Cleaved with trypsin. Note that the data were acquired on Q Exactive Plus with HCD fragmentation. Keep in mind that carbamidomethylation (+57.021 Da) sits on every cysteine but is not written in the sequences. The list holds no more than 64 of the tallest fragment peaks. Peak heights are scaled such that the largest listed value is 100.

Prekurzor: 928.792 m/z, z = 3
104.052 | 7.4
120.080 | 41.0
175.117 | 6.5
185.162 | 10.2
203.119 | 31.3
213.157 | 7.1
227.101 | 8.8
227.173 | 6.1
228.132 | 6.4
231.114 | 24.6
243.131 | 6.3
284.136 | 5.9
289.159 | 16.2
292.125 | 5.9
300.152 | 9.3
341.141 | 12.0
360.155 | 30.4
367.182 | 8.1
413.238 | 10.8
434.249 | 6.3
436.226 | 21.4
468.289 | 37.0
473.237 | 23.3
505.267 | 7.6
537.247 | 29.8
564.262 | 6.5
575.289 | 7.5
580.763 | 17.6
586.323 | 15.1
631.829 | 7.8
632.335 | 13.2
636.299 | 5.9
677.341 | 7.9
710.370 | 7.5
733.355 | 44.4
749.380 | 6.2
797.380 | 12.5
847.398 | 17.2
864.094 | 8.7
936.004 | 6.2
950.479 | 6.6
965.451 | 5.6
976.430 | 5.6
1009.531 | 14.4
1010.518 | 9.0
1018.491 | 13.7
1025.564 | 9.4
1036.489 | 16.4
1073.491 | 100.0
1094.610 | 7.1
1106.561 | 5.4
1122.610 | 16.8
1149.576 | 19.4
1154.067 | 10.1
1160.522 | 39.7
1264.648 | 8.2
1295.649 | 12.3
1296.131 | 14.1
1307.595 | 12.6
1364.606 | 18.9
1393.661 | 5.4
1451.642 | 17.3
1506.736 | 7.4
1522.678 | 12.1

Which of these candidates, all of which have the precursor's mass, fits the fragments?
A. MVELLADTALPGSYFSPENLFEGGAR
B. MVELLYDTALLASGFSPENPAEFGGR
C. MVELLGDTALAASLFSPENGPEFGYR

MVELLYDTALLASGFSPENPAEFGGR, listed as B. b and y ions with a match: 7 for A, 24 for B and 5 for C.

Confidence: confident, 99%
Peak annotations: y(10) (1073.491); y(7) (733.355); immonium F (120.080); y(11) (1160.522); a(2) (203.119); b(3) (360.155); y(10)²⁺ (537.247); b(2) (231.114); b(4) (473.237); y(4) (436.226); b(10) (1149.576); y(13) (1364.606); y(11)²⁺ (580.763); y(14) (1451.642); y(8) (847.398); b(9) (1036.489); y(3) (289.159); b(5) (586.323); y(12) (1307.595); y(15) (1522.678); internal-PEN (341.141); internal-PE (227.101); y(7)²⁺ (367.182); immonium M (104.052); y(1) (175.117); internal-EL (243.131); b(6) (749.380); internal-LL (227.173); internal-SGF (292.125); y(6) (636.299); y(9) (976.430); b(8) (965.451)
Apparently also in the isolation window: IVSDRNPLNLPWGEMGVDLVIEGTGVFVDKEGAGK, charge 4, m/z 928.73; its peaks: b(2) (213.157); y(9) (950.479); b(9) (1009.531); b(10) (1122.610); y(13) (1264.648)